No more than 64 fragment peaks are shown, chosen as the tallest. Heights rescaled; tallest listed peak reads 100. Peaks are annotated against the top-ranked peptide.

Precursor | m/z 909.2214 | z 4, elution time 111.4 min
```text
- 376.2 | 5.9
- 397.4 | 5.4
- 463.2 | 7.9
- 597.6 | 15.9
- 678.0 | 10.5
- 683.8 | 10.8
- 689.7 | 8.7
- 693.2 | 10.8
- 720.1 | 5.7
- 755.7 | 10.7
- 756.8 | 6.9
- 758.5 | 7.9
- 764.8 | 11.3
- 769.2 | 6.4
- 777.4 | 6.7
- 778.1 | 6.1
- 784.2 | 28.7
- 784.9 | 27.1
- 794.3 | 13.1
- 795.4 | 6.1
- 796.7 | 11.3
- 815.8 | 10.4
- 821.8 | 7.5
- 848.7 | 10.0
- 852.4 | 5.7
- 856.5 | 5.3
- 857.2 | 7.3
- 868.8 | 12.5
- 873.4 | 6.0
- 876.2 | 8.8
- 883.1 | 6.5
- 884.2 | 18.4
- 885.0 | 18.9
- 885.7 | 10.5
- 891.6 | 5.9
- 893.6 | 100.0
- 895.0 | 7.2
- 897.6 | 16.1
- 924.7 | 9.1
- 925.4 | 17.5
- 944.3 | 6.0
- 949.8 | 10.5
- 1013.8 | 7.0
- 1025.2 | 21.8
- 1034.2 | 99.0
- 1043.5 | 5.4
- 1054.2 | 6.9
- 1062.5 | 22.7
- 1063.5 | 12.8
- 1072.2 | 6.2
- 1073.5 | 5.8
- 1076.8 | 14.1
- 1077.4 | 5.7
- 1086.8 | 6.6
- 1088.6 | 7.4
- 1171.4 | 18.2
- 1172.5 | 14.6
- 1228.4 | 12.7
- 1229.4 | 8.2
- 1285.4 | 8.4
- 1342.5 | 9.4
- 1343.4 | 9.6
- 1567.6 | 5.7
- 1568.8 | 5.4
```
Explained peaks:
376.2  y1
463.2  y2
597.6  y10^2
693.2  y4
755.7  b16^2
777.4  y5-17
794.3  y5
795.4  y5 M+1
857.2  b8
868.8  b19^2
893.6  y16^2
925.4  b20^2
944.3  b9
949.8  y17^2
1034.2  y19^2
1062.5  y20^2
1072.2  b10
1171.4  b11
1172.5  b11 M+1
1228.4  b12
1229.4  b12 M+1
1285.4  b13
1342.5  b14
1343.4  b14 M+1
1567.6  b17
1568.8  b17 M+1
Peptide candidates: {"[Acetyl]-VTILGAMESQVGGGPAGPALPNGPLLGTNGATDDSK[TMT6plex]": "probable, 90%"}
Elemental formula: C153[13C]4H258N41[15N]O54S
Monoisotopic mass: 3632.8559 Da
Cleavages seen: 16 of 35
From protein: ELAV-like protein (Elavl3, A0A1L1SS95)
Residues: 2-37
Neutral mass: 3632.856 Da
Order not fixed by the main ion series: V1-E8, P15-A16, P18-A19, P21-L26, G27-A31

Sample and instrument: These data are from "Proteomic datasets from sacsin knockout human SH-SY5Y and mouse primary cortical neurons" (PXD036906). Source species: Mus musculus. The protein sample was treated with trypsin for digestion. The method of fragmentation was CID. The fragment scans are low resolution (about ±0.5 m/z).